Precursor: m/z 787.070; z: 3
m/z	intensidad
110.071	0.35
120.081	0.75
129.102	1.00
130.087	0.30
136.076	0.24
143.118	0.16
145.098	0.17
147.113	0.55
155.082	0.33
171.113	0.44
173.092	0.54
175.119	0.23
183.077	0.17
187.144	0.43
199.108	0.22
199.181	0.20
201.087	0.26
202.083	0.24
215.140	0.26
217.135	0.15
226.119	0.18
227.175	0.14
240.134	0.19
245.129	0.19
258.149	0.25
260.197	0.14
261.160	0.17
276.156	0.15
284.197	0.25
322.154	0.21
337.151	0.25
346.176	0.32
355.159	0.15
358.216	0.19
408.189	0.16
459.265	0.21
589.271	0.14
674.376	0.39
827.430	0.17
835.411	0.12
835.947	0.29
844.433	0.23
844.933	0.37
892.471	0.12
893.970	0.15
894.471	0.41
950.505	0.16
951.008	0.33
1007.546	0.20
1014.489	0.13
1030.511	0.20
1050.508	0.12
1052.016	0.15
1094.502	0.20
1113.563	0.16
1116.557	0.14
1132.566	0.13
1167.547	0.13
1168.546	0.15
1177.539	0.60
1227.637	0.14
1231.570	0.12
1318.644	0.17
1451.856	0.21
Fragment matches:
129.102 → y1-H2O
120.081 → b2-H2O²⁺
147.113 → y1
130.087 → y1-NH3
240.134 → b2-NH3
1318.644 → y12
1052.016 → y20²⁺
1227.637 → b12
260.197 → y2
1132.566 → y10
1050.508 → b20²⁺
Ranking:
* KQCANLQAAIADAEQRGEMALK (about even, 60%)

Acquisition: The sample was taken from Homo sapiens. Conditions of this sample: material: integrin adhesion complexes from keratinocytes; time: 72 h culture; extract: DTBP-crosslinked integrin adhesion complex isolation, in-gel trypsin digestion. Digest: trypsin. Data were collected on Q Exactive HF.